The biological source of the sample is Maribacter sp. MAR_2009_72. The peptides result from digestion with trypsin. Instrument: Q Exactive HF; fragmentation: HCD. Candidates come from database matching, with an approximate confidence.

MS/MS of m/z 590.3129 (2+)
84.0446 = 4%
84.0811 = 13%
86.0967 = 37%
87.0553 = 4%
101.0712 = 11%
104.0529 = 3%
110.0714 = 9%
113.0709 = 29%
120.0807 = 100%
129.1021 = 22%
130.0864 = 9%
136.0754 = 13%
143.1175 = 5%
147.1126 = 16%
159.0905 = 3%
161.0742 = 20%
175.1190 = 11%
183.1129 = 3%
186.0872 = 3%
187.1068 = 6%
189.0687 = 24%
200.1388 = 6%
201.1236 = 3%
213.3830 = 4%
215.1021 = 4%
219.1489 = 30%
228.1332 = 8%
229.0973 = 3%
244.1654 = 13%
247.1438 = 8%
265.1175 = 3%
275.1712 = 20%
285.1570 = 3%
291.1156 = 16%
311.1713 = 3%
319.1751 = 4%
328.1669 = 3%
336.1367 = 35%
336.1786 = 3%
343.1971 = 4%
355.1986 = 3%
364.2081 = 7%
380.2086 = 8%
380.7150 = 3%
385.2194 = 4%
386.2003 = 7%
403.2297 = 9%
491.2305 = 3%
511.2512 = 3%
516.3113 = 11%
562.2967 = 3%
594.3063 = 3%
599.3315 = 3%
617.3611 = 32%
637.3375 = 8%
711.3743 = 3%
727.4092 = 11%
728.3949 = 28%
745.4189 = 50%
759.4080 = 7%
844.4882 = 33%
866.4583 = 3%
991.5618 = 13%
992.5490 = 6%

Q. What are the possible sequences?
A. GMFVQTLQGAK
Assignment confidence: confident

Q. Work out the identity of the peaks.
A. immonium F (120.0807); y7 (745.4189); immonium L/I (86.0967); b3 (336.1367); y8 (844.4882); y6 (617.3611); internal FV-CO (219.1489); y7-NH3 (728.3949); b2 (189.0687); y1-H2O (129.1021); a2 (161.0742); y3 (275.1712); y1 (147.1126); y9 (991.5618); immonium K-NH3 (84.0811); y5 (516.3113); y7-H2O (727.4092); immonium Q (101.0712); y4 (403.2297); y1-NH3 (130.0864); internal VQ (228.1332); internal FV (247.1438); y4-NH3 (386.2003); y7-H2O++ (364.2081); y2-H2O (200.1388); immonium Q-NH3 (84.0446); y4-H2O (385.2194); internal QTL (343.1971); internal QG (186.0872); y2-NH3 (201.1236); immonium M (104.0529)

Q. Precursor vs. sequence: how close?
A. The theoretical m/z is 590.3132, which gives an error of -0.5 ppm.

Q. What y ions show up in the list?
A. y1, y3, y4, y5, y6, y7, y8 and y9.